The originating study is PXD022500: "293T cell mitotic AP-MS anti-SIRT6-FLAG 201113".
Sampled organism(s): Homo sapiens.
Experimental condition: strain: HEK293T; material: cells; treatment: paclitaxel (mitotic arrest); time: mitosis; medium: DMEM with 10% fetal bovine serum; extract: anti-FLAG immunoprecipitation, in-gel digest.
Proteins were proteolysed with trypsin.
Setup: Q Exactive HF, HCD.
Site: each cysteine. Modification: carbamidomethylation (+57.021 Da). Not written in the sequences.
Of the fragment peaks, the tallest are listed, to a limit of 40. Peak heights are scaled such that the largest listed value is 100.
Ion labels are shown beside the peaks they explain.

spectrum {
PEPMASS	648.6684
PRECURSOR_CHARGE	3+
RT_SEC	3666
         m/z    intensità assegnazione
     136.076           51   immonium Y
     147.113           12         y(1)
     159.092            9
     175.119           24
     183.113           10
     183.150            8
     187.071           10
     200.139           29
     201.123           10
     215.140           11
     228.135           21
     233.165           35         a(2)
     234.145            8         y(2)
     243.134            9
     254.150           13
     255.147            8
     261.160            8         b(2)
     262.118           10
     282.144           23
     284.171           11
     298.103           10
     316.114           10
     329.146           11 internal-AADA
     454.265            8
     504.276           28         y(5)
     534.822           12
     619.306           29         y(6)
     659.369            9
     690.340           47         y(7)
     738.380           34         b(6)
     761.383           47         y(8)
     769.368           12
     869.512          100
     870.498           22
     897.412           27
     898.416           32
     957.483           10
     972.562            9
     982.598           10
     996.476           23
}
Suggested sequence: FLYSNIAFNLAADAAQSK, 0.90
Modified residues: none
Chemical formula: C89H134N22O27
Theoretical neutral mass: 1942.9789 Da
Precursor mass error: +2.3 ppm
Bonds covered: 8 of 17
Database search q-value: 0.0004
Organism: Homo sapiens
Measured neutral mass: 1942.983 Da
Order taken from the database: F1-L2, Y3-I6, A7-L10, A14-Q16